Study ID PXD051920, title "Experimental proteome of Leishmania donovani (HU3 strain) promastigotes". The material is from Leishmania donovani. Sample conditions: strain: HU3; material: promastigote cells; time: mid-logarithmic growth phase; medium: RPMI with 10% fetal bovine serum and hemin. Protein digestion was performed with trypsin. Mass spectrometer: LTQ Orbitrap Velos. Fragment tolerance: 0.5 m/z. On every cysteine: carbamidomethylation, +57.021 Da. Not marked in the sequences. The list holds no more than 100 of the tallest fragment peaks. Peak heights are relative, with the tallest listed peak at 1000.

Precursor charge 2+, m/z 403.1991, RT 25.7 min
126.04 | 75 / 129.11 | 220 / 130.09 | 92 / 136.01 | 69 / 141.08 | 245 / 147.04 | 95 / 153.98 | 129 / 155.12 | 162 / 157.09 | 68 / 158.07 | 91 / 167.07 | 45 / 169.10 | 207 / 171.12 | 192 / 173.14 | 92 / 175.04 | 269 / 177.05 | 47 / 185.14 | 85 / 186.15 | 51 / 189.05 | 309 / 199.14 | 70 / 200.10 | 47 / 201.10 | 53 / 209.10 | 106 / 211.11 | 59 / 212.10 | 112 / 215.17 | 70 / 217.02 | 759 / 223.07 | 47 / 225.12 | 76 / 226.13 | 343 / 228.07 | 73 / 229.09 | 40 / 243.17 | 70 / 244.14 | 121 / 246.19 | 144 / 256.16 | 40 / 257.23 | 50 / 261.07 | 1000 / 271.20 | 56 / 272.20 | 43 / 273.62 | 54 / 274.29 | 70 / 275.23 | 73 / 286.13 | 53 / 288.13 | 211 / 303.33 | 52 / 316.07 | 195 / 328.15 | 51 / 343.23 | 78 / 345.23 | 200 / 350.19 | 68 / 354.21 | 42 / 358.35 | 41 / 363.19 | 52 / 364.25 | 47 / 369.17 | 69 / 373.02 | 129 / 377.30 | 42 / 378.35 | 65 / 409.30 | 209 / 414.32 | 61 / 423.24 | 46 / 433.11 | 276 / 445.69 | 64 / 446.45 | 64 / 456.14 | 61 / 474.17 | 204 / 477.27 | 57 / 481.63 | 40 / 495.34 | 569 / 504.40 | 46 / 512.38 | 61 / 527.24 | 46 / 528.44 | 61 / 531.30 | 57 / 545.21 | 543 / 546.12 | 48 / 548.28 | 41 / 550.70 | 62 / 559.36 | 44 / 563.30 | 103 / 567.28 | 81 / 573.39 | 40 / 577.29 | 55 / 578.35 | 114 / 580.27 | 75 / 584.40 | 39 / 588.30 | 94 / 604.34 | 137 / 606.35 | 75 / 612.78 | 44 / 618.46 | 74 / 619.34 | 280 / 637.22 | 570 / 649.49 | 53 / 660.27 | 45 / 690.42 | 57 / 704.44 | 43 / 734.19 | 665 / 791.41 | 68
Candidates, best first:
#1 APGFGDNK, firm, 99%
Mods: none
Formula: C35H52N10O12
Calculated mass: 804.3766 Da
Mass error: +8.7 ppm
Backbone bonds with an ion: 6 of 7
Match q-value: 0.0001
Protein's organism: Leishmania donovani
Precursor neutral mass: 804.384 Da
Fragment assignments: {"y1 +K": 147.04, "y2 +N": 261.07, "y4 +GD": 433.11, "y4(2+)": 217.02, "y5 +F": 580.27, "y6 +G": 637.22, "y7 +P": 734.19, "b2 +AP": 169.10, "b3 +G": 226.13, "b4 +F": 373.02, "b6 +GD": 545.21, "y1-H2O": 129.11, "y2-NH3": 244.14, "b6-H2O": 527.24, "a2": 141.08, "b6 iso1": 546.12}